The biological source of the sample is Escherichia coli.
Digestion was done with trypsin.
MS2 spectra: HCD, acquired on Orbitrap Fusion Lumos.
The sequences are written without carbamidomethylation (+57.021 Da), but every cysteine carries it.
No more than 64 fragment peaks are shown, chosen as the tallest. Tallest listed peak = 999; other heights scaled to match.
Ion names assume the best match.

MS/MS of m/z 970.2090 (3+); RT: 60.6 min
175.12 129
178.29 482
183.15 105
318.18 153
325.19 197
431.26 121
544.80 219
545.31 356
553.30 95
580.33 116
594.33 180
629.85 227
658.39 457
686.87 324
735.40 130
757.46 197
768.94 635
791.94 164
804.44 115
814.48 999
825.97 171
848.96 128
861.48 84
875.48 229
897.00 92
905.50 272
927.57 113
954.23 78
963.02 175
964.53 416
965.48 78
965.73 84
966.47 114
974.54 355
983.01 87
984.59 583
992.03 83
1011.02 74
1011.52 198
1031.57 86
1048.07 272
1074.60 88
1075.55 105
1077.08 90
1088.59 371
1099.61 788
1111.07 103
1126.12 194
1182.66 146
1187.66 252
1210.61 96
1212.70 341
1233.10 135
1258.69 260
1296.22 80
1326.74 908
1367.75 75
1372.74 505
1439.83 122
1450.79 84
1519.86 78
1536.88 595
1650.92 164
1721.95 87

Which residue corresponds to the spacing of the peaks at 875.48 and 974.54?
The difference is 99.06, which corresponds to valine (V), residue mass 99.07.

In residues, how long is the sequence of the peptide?
Number of residues: 28.

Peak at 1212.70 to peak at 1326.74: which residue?
Observed 114.04, residue mass 114.04, matched to asparagine (N).

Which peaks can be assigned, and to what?
y1 +R	175.12
y2 +E(me)	318.18
y3 +L	431.26
y4 +N	545.31
y5 +L	658.39
y6 +V	757.46
y7 +G	814.48
y8 +L	927.57
y9 +G	984.59
y10 +D	1099.61
y11 +L	1212.70
y12 +N	1326.74
y13 +I	1439.83
y14 +P	1536.88
y14 2+	768.94
y15 +N	1650.92
y15 2+	825.97
y16 +A	1721.95
y16 2+	861.48
b7	804.44
b8 +A	875.48
b9 +V	974.54
b10 +G	1031.57
b11 +G	1088.59
b11 2+	544.80
b12 +V	1187.66
b12 2+	594.33
b13 +A	1258.69
b13 2+	629.85
b14 +N	1372.74
b14 2+	686.87
b15 2+ +P	735.40
b16 2+ +I	791.94
b17 2+ +N	848.96
b18 2+ +L	905.50
b19 2+ +D	963.02
b21 2+ +GL	1048.07
b23 2+ +GV	1126.12
b24 2+ +L	1182.66
b26 2+ +NL	1296.22
b27 2+ +E(me)	1367.75
y14-NH3	1519.86
b18-NH3 2+	897.00
b20-NH3 2+	983.01
p-NH3 3+	964.53
int. NPI	325.19
int. PINLD	553.30

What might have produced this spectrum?
TPHIQNLAVGGVANPINLDGLGVLNLE(me)R
Estimated probability: 0.90

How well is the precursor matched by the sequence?
The expected m/z is 970.2050, making the error +4.2 ppm.